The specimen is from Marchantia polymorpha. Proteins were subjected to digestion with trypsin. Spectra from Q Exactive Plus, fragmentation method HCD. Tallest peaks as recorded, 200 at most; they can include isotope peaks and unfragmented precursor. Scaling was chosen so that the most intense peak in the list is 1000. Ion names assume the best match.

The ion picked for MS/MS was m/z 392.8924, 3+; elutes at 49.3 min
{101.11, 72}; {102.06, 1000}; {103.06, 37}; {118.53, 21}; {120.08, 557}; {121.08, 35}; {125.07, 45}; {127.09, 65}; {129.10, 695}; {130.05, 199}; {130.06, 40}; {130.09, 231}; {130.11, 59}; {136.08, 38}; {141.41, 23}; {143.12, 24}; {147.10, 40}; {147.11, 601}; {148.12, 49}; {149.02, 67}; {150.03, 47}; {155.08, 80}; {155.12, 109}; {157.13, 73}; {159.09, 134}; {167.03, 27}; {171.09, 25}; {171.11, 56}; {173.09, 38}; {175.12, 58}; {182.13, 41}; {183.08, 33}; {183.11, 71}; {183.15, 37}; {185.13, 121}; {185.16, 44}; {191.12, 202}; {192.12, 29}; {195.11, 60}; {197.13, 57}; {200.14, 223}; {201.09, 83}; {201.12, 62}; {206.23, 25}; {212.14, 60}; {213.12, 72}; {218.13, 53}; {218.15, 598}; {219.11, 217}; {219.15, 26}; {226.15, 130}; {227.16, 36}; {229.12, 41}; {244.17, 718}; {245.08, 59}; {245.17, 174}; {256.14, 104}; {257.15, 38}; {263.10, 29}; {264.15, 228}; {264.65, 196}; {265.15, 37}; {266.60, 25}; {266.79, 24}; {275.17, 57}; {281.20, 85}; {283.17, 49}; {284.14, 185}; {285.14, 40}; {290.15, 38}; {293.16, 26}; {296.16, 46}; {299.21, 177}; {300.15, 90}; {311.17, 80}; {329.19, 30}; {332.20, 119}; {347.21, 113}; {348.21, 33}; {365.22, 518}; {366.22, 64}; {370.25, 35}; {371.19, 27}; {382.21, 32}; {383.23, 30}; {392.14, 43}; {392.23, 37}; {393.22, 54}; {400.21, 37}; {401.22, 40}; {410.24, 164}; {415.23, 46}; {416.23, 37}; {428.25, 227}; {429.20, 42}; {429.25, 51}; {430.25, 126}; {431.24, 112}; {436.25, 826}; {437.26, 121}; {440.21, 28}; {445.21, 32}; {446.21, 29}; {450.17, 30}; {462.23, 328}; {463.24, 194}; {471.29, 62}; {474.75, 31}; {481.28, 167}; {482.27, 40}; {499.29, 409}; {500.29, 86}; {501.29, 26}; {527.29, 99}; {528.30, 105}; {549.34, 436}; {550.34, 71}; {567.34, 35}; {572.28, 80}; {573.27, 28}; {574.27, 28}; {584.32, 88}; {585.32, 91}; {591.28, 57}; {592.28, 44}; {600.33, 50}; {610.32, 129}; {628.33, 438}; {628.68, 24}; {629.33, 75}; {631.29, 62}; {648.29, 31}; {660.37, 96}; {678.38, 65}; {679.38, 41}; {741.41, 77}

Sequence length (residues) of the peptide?
Number of residues: 11.

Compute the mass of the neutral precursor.
Neutral mass: 1175.655 Da; formula: (m/z − 1.00728) × 3.

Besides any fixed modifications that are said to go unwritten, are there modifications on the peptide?
Nope.

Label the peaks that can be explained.
| m/z | ion |
|---|---|
| 147.11 | y1 +K |
| 218.15 | y2 +A |
| 365.22 | y3 +F |
| 183.11 | y3^2 |
| 436.25 | y4 +A |
| 549.34 | y5 +L |
| 275.17 | y5^2 |
| 678.38 | y6 +E |
| 200.14 | b2 +KA |
| 299.21 | b3 +V |
| 428.25 | b4 +E |
| 499.29 | b5 +A |
| 628.33 | b6 +E |
| 741.41 | b7 +L |
| 129.10 | y1-18 |
| 130.09 | y1-17 |
| 201.12 | y2-17 |
| 660.37 | y6-18 |
| 182.13 | b2-18 |
| 281.20 | b3-18 |
| 410.24 | b4-18 |
| 481.28 | b5-18 |
| 610.32 | b6-18 |
| 101.11 | a1 |
| 471.29 | a5 |
| 600.33 | a6 |
| 143.12 | internal AV-28 |
| 157.13 | internal LA-28 |
| 171.11 | internal AV |
| 173.09 | internal EA-28 |
| 183.08 | internal EA-18 |
| 185.13 | internal LA |
| 191.12 | internal AF-28 |
| 201.09 | internal EA |
| 219.11 | internal AF |
| 229.12 | internal VE |
| 290.15 | internal AFA |
| 300.15 | internal AVE |
| 332.20 | internal LAF |
| 371.19 | internal AVEA |
| 429.20 | internal VEAE |
| 102.06 | imm(E) |
| 120.08 | imm(F) |
| 103.06 | imm(E) 13C |
| 121.08 | imm(F) 13C |
| 148.12 | y1 13C |
| 192.12 | internal AF-28 13C |
| 219.15 | y2 13C |
| 366.22 | y3 13C |
| 429.25 | b4 13C |
| 437.26 | y4 13C |
| 500.29 | b5 13C |
| 501.29 | b5 13C2 |
| 550.34 | y5 13C |
| 629.33 | b6 13C |
| 679.38 | y6 13C |

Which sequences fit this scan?
KAVEAELAFAK [confident, 99%]
Another precursor seems to contribute: KAFDEGPWPK, charge 3, m/z 392.20; its peaks: y2 244.17, b3 347.21, y3 430.25, b4 462.23, y4 527.29, y5 584.32, b5 591.28